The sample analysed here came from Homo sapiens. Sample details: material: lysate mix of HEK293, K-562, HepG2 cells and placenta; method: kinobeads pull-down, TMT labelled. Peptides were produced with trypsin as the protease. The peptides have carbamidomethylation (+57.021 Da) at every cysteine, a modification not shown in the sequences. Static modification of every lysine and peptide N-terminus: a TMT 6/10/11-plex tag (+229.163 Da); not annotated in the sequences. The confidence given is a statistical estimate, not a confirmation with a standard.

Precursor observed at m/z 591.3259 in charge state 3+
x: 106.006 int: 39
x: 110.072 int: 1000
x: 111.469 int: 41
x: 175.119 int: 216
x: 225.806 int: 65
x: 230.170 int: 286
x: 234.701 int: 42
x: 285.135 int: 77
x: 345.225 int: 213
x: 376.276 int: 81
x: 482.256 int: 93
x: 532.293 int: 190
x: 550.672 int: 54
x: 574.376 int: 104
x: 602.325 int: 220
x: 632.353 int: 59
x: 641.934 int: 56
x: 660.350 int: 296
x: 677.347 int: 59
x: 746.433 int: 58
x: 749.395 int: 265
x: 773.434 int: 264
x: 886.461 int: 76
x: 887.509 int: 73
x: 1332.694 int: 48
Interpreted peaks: 110.072: Imm-H, 660.350: b4, 230.170: tag ion, 749.395: y7, 773.434: b5, 602.325: y6, 175.119: y1, 345.225: y3, 532.293: b3, 285.135: int. HF, 886.461: y8, 632.353: a4
Proposed sequence: SSQQLLHFAADVAR
Confidence: 99%
Not ruled out: none
PTMs: only the fixed ones
Chemical formula: C75[13C]4H127N22[15N]O23
Calculated monoisotopic mass: 1770.9580 Da
Bond coverage: 8 of 13
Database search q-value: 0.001
Taxon: Homo sapiens
Precursor neutral mass: 1770.956 Da
Termini: one end was not made by the enzyme